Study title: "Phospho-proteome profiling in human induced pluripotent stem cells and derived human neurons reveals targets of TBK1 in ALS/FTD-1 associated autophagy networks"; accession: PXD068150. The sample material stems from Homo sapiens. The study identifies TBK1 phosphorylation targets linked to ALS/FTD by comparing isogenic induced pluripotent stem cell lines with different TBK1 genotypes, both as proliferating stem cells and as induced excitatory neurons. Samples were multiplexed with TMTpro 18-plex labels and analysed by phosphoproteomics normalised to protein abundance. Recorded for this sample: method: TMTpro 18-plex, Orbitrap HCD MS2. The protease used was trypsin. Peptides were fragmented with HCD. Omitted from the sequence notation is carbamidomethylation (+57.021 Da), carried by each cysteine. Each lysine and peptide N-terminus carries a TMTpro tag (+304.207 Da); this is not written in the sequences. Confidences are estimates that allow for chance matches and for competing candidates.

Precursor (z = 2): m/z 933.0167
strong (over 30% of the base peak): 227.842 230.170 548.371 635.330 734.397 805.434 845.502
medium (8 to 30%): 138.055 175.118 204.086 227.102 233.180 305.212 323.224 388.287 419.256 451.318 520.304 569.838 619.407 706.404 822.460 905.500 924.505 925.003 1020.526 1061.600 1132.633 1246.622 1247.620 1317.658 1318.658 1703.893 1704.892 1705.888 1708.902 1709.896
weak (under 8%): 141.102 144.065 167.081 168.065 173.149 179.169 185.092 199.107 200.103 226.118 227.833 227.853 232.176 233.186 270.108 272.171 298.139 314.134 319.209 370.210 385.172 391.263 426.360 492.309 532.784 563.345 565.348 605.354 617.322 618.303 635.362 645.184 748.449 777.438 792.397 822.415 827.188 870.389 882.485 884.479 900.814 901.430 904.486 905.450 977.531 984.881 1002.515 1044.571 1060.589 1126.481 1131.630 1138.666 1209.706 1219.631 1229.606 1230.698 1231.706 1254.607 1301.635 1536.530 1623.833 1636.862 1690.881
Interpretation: NTDVAQSPEAPK
ID confidence: confident
Molecular formula: C68[13C]14H135N17[15N]4O27
Calculated monoisotopic mass: 1864.0187 Da
Cleavages seen: 10 of 11
Order not fixed by the main ion series: Q6-S7
Ion assignments:
* 167.081 = int(SP-H2O)
* 185.092 = int(SP)
* 199.107 = int(PE-CO)
* 200.103 = int(AQ)
* 227.102 = int(PE)
* 298.139 = int(PEA)
* 305.212 = intact tag
* 314.134 = int(SPE)
* 385.172 = int(SPEA)
* 391.263 = a1
* 419.256 = b1
* 451.318 = y1
* 492.309 = a2
* 520.304 = b2
* 548.371 = y2
* 617.322 = b3-H2O
* 618.303 = b3-NH3
* 619.407 = y3
* 635.330 = b3
* 706.404 = a4
* 734.397 = b4
* 748.449 = y4
* 777.438 = a5
* 805.434 = b5
* 845.502 = y5
* 924.505 = precursor-NH3^2+
* 925.003 = precursor-NH3^2+ 13C
* 1002.515 = b7-H2O
* 1020.526 = b7
* 1060.589 = y7
* 1131.630 = y8
* 1230.698 = y9
* 1231.706 = y9 13C
* 1246.622 = b9
* 1317.658 = b10